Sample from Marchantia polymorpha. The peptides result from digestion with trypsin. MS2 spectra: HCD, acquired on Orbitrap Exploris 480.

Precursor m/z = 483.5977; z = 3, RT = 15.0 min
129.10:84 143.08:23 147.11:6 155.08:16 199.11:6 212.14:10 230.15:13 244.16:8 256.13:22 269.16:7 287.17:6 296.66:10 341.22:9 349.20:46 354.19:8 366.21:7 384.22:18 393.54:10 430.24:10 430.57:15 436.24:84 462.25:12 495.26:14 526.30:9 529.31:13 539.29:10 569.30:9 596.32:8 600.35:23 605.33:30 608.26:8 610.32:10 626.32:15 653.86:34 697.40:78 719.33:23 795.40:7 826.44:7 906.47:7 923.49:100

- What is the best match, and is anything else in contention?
  AAPGTKPEPAERPK
Probability correct: 0.99

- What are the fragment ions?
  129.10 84 y1-H2O
143.08 23 b2
147.11 6 y1
155.08 16 internal PG
199.11 6 none
212.14 10 a3
230.15 13 internal TK
244.16 8 y2
256.13 22 internal PGT
269.16 7 internal GTK-H2O
287.17 6 internal GTK
296.66 10 none
341.22 9 none
349.20 46 y6(2+)
354.19 8 none
366.21 7 none
384.22 18 internal PGTK
393.54 10 none
430.24 10 none
430.57 15 none
436.24 84 y12(3+)
462.25 12 y8(2+)
495.26 14 none
526.30 9 b6
529.31 13 y4
539.29 10 none
569.30 9 none
596.32 8 y11-H2O(2+)
600.35 23 y5
605.33 30 y11(2+)
608.26 8 none
610.32 10 internal PGTKPE
626.32 15 none
653.86 34 y12(2+)
697.40 78 y6
719.33 23 none
795.40 7 none
826.44 7 y7
906.47 7 y8-NH3
923.49 100 y8